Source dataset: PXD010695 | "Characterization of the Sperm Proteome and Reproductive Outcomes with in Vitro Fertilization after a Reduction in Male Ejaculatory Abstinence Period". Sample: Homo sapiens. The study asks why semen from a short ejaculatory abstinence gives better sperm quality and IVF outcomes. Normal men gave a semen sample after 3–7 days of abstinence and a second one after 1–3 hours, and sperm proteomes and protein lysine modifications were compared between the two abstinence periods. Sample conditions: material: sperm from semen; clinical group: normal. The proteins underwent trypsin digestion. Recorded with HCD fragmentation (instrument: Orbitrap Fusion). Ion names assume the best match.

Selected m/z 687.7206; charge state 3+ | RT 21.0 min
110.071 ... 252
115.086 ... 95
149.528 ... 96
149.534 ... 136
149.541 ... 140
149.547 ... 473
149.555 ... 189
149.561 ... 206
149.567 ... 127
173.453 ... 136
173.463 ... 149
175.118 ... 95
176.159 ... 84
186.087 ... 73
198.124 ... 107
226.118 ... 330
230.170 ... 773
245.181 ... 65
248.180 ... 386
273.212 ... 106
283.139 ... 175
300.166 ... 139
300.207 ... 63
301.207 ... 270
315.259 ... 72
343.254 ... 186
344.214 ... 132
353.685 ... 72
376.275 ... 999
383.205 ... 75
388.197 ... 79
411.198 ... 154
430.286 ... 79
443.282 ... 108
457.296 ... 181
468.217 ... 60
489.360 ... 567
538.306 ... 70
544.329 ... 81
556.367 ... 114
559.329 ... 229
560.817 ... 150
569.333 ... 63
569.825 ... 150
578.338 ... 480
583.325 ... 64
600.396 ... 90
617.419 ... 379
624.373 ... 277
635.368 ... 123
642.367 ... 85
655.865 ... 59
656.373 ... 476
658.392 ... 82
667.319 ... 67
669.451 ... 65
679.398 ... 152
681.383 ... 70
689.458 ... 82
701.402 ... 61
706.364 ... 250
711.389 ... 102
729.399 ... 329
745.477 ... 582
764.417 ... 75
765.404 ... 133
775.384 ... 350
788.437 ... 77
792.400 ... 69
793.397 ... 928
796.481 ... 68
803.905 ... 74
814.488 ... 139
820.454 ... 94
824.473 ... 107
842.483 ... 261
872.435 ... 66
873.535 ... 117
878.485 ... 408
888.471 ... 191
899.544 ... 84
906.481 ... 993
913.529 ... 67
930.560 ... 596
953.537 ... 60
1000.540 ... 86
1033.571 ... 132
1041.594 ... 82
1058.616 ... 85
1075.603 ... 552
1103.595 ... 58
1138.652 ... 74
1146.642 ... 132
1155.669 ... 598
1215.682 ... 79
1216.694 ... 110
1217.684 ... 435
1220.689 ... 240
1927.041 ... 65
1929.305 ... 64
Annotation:
376.275: y(1)+ +K(tmt)
489.360: y(2)+ +I
245.181: y(2)++
617.419: y(3)+ +Q
745.477: y(5)+ +GA
873.535: y(6)+ +Q
930.560: y(7)+ +G
1058.616: y(8)+ +Q
1155.669: y(9)+ +P
578.338: y(9)++
343.254: b(1)+ +(tmt)-I
430.286: b(2)+ +S
559.329: b(3)+ +E
706.364: b(4)+ +M(ox)
793.397: b(5)+ +S
906.481: b(6)+ +I
600.396: y(3)-NH3+
913.529: y(7)-NH3+
1041.594: y(8)-NH3+
1138.652: y(9)-NH3+
569.825: y(9)-NH3++
642.367: b(4)-CH4SO+
729.399: b(5)-CH4SO+
775.384: b(5)-H2O+
842.483: b(6)-CH4SO+
888.471: b(6)-H2O+
315.259: a(1)+
765.404: a(5)+
878.485: a(6)+
186.087: internal QG
198.124: internal PQ-CO
226.118: internal PQ
283.139: internal PQG
411.198: internal PQGQ
468.217: internal PQGQG
230.170: whole tag
Possible identities: {"(tmt)-ISEM(ox)SIPQGQGAQIK(tmt)": "firm, 99%"}
Modified residues: a TMT 6/10/11-plex tag on the N-terminus, oxidation on M4 and a TMT 6/10/11-plex tag on K15 | Formula: C83[13C]8H155N21[15N]2O28S | Theoretical neutral mass: 2060.1342 Da | Matched intensity: 56% | Cleavages seen: 13 of 14 | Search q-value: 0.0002 | Source protein: Testis-expressed basic protein 1 (TSBP1, Q5SRN2) | Residues: 310-324